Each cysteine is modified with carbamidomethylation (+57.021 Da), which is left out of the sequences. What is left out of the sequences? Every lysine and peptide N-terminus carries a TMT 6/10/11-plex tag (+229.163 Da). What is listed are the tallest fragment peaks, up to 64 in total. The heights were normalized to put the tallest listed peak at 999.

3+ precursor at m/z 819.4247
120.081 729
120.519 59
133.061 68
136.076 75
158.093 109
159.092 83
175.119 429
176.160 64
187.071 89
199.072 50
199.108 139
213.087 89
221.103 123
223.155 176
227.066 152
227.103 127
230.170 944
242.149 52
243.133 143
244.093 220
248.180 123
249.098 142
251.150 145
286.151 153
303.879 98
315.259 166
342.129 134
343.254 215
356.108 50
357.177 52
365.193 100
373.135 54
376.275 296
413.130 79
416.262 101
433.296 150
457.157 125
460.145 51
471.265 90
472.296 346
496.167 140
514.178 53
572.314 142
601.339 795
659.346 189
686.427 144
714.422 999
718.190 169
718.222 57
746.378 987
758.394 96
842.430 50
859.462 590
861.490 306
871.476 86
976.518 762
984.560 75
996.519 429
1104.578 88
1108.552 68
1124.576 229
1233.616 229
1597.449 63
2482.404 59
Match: IEELFDQEVQHLSGGELQR
How sure: near certain
Elemental formula: C104[13C]4H171N28[15N]O36 | Mass error: -1.0 ppm | Intensity explained: 75% | Bond coverage: 15 of 18 | Residues whose order the peaks leave open: G14-E16, L17-Q18
Annotation:
120.081 729 imm. F
120.519 59 n/a
133.061 68 n/a
136.076 75 n/a
158.093 109 y1-NH3+
159.092 83 n/a
175.119 429 y1+
176.160 64 n/a
187.071 89 int(GE)
199.072 50 n/a
199.108 139 n/a
213.087 89 n/a
221.103 123 n/a
223.155 176 int(HL-CO)
227.066 152 n/a
227.103 127 n/a
230.170 944 cleaved tag
242.149 52 int(LQ)
243.133 143 int(EL)
244.093 220 int(DQ)
248.180 123 n/a
249.098 142 n/a
251.150 145 int(HL)
286.151 153 y2-NH3+
303.879 98 n/a
315.259 166 a1+
342.129 134 n/a
343.254 215 b1+
356.108 50 n/a
357.177 52 int(QEV)
365.193 100 int(VQH)
373.135 54 int(DQE)
376.275 296 n/a
413.130 79 n/a
416.262 101 y3+
433.296 150 n/a
457.157 125 n/a
460.145 51 n/a
471.265 90 n/a
472.296 346 b2+
496.167 140 n/a
514.178 53 n/a
572.314 142 n/a
601.339 795 b3+
659.346 189 y6+
686.427 144 a4+
714.422 999 b4+
718.190 169 n/a
718.222 57 n/a
746.378 987 y7+
758.394 96 n/a
842.430 50 y8-NH3+
859.462 590 y8+
861.490 306 b5+
871.476 86 n/a
976.518 762 b6+
984.560 75 n/a
996.519 429 y9+
1104.578 88 b7+
1108.552 68 n/a
1124.576 229 y10+
1233.616 229 b8+
1597.449 63 n/a
2482.404 59 n/a

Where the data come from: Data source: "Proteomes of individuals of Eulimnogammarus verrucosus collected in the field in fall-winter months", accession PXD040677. Whole animals ground in liquid nitrogen, SDS lysis, SP3 reduction, alkylation, trypsin digestion and TMT 10-plex labelling; nano-UPLC C18 reversed-phase 150 min gradient, Q Exactive HF, HCD; MaxQuant processing. Sample details: organism: Eulimnogammarus verrucosus; material: whole body; setting: lake littoral, field collected. Protease for the digest: trypsin. These spectra were measured on Q Exactive HF. Peaks come from MaxQuant's processed lists, in which most multiply charged fragments are given as 1+.